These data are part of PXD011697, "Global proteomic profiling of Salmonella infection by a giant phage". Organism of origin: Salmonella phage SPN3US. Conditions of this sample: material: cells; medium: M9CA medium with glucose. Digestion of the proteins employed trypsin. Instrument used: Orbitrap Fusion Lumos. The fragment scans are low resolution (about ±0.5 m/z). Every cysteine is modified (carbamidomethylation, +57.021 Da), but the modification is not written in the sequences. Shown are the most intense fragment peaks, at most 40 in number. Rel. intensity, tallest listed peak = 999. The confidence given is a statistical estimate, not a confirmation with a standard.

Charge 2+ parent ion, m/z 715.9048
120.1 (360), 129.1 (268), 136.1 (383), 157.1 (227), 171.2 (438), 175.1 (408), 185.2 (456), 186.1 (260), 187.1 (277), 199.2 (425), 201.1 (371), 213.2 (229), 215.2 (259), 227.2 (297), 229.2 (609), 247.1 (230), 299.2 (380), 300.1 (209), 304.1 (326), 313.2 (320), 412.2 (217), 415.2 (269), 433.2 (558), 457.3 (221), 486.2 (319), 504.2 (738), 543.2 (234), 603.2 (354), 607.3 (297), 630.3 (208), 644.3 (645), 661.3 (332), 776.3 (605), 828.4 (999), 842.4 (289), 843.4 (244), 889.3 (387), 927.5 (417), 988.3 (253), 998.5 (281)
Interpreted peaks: 120.1 [imm(F)]; 157.1 [y1-H2O+]; 175.1 [y1+]; 247.1 [b2+]; 304.1 [b3+]; 415.2 [b4-H2O+ or y8++]; 433.2 [b4+]; 486.2 [b5-H2O+]; 504.2 [b5+]; 603.2 [b6+]; 644.3 [y6+]; 828.4 [y8+]; 927.5 [y9+]; 998.5 [y10+]
Sequence: [+42.0106]-FGGEAVLAGSIIVR
Estimated probability: 85%
Alternative assignments: anything else (15%)
Chemical formula: C65H107N17O19 | Precursor mass error: +1.5 ppm | Share of listed intensity explained: 42% | Backbone bonds with an ion: 7 of 13 | Measured neutral mass: 1429.795 Da